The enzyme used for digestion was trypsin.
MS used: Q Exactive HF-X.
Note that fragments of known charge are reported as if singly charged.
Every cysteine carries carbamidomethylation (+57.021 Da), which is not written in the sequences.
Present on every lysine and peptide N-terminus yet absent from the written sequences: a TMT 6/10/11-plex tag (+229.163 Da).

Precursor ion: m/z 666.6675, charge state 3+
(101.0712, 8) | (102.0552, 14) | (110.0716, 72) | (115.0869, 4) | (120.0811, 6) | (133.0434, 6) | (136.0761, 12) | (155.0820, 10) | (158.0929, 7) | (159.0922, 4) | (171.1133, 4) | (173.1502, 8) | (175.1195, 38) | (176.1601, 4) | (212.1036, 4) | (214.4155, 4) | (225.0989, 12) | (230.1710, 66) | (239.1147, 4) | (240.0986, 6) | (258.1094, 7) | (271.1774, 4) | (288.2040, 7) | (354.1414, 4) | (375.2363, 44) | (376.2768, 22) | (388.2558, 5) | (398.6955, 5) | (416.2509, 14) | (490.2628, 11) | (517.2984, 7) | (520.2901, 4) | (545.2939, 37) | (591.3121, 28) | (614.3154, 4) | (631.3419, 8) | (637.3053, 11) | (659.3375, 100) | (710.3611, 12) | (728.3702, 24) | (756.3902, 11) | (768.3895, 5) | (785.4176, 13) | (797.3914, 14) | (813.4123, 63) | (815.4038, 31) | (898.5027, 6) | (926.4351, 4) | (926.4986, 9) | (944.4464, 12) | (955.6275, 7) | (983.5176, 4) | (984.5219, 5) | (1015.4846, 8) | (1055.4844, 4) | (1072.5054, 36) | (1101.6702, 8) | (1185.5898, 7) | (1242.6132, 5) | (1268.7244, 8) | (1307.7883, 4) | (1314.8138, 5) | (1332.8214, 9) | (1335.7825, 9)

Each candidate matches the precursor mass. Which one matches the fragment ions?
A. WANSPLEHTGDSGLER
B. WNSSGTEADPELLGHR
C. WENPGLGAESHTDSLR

Candidate C: WENPGLGAESHTDSLR. For the b and y ions, the match counts are 4 for A, 2 for B and 19 for C.

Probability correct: 99%
Fragment matches: Imm-E 102.0552, Imm-H 110.0716, internal PG 155.0820, y1-17 158.0929, Imm-W 159.0922, internal GL 171.1133, y1 175.1195, internal NP 212.1036, internal SH 225.0989, whole tag 230.1710, internal HT 239.1147, internal GAE-18 240.0986, internal GAE 258.1094, y2-17 271.1774, y2 288.2040, internal ESH 354.1414, y3 375.2363, a1 388.2558, b1 416.2509, y4 490.2628, a2 517.2984, b2 545.2939, y5 591.3121, a3 631.3419, b3 659.3375, y6-18 710.3611, y6 728.3702, b4 756.3902, a5 785.4176, y7-18 797.3914, b5 813.4123, y7 815.4038, a6 898.5027, y8-18 926.4351, b6 926.4986, y8 944.4464, b7 983.5176, y9 1015.4846, y10-17 1055.4844, y10 1072.5054, y11 1185.5898, y12 1242.6132